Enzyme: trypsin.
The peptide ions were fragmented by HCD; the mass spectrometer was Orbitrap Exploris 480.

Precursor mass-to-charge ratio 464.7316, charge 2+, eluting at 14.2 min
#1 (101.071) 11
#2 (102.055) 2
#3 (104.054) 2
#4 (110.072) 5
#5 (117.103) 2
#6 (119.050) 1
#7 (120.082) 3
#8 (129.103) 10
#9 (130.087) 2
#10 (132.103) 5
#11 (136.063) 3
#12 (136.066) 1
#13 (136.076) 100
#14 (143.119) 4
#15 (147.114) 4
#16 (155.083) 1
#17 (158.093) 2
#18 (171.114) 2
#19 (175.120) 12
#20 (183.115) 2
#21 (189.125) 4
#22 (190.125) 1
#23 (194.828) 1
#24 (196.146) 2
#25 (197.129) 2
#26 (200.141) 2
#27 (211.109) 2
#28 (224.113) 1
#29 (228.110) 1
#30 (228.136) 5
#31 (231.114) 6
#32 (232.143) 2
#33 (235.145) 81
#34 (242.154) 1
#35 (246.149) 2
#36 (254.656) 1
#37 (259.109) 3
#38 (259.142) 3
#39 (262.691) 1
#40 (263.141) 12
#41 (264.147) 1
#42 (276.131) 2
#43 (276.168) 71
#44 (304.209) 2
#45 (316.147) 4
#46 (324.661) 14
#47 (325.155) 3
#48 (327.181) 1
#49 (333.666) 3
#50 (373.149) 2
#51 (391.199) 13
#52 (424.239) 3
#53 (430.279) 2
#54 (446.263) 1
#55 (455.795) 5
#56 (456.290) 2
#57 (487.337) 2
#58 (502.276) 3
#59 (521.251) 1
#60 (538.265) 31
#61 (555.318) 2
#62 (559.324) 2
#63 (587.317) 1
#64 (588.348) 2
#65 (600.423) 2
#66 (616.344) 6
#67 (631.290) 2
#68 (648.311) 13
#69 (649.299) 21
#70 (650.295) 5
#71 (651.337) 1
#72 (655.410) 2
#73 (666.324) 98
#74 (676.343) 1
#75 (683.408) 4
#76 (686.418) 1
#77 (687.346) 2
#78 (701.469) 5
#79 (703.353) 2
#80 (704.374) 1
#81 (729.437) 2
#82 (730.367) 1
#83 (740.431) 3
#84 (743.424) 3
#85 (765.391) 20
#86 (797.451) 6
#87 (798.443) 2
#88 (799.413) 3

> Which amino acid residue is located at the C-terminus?
Arginine [R].

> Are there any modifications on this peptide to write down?
No.

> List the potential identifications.
YVQFDTR [confident]

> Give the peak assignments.
175.120 y1, 276.168 y2, 666.324 y5, 333.666 y5(2+), 765.391 y6, 263.141 b2, 391.199 b3, 538.265 b4, 158.093 y1-17, 259.142 y2-17, 648.311 y5-18, 649.299 y5-17, 324.661 y5-18(2+), 325.155 y5-17(2+), 235.145 a2, 200.141 VQ-28 internal, 228.136 VQ internal, 101.071 imm Q, 120.082 imm F, 136.076 imm Y